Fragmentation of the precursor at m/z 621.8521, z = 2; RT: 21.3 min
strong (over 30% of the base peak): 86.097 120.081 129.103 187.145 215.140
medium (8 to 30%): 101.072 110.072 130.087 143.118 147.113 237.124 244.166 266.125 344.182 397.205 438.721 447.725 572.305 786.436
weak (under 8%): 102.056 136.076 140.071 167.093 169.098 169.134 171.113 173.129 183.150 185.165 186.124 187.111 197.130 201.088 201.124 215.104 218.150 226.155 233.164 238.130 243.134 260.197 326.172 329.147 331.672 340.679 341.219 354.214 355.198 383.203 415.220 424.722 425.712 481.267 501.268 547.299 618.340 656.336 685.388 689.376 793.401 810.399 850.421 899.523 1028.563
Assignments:
y1	147.113
y2	244.166
y4	501.268
y5	572.305
y6	685.388
y7	786.436
y8	899.523
y9	1028.563
b2	215.140
b3	344.182
y1-H2O	129.103
y1-NH3	130.087
y2-H2O	226.155
y3-H2O	354.214
y3-NH3	355.198
b2-H2O	197.130
b3-H2O	326.172
a2	187.145
internal AE	201.088
internal IE	243.134
internal AEQ	329.147
internal TIAE	415.220
imm. L/I	86.097
imm. Q	101.072
imm. E	102.056
Top hit: TIELTIAEQPK, probability 0.99
Molecular formula: C55H95N13O19
Precursor error: +2.4 ppm
Bonds covered: 8 of 10
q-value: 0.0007
From protein: Putative periplasmic serine endoprotease DegP-like (NITMOv2_3472, A0A0K2GG75)
Measured neutral mass: 1241.690 Da

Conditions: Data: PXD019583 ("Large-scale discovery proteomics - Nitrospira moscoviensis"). The sample was sourced from Nitrospira moscoviensis. The peptides result from digestion with trypsin. MS instrument: Q Exactive.